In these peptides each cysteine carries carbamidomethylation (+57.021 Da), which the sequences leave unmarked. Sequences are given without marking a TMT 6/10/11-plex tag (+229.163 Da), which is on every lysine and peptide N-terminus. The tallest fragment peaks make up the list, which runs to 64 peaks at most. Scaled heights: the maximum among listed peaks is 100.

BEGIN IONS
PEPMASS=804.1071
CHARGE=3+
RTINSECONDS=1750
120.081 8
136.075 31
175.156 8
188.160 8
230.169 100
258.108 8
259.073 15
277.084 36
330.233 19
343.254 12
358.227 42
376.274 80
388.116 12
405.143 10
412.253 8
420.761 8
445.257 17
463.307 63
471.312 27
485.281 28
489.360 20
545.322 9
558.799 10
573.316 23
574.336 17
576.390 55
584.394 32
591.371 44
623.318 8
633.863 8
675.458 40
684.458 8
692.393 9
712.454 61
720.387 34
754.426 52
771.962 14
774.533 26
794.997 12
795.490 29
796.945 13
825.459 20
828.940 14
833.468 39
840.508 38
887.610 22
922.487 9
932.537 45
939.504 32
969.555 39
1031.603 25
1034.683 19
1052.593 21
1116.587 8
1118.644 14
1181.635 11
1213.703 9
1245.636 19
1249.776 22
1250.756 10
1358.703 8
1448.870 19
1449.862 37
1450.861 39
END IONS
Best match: LQLQQEM(+15.99)ELLNAYQSK
Estimated probability: 99%
Mods: oxidation on M7 | Formula: C100[13C]8H178N24[15N]2O33S | Precursor error: +0.6 ppm | Explained intensity: 47% | Backbone bonds with an ion: 15 of 15 | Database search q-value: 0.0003 | Source protein: Serine/threonine-protein kinase TAO3 (TAOK3, Q9I9E0) | Residues: 800-815 | Order taken from the database: none
Labelled peaks: 136.075 immonium Y, 230.169 cleaved tag, 343.254 b1, 376.274 y1, 405.143 int(QEM(+15.99)), 412.253 int(LLNA), 463.307 y2, 471.312 b2, 574.336 y3-NH3, 584.394 b3, 591.371 y3, 684.458 a4, 712.454 b4, 754.426 y4, 825.459 y5, 840.508 b5, 922.487 y6-NH3, 939.504 y6, 969.555 b6, 1052.593 y7, 1116.587 b7, 1181.635 b8-CH4SO, 1245.636 b8, 1358.703 b9
Likely co-fragmented peptide: QSQFLVVSLK/2 at m/z 804.00, with 445.257 b2, 489.360 y2, 573.316 b3, 576.390 y3, 675.458 y4, 720.387 b4, 833.468 b5, 887.610 y6, 932.537 b6, 1031.603 b7, 1034.683 y7, 1118.644 b8

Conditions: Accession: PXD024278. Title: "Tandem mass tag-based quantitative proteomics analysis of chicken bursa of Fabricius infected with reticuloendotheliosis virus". The sample was obtained from Gallus gallus. Conditions of this sample: strain: specific-pathogen-free chicken; material: bursa of Fabricius; fraction: 5. Digested with trypsin. Peptides were fragmented with HCD and the spectra were recorded on Q Exactive Plus.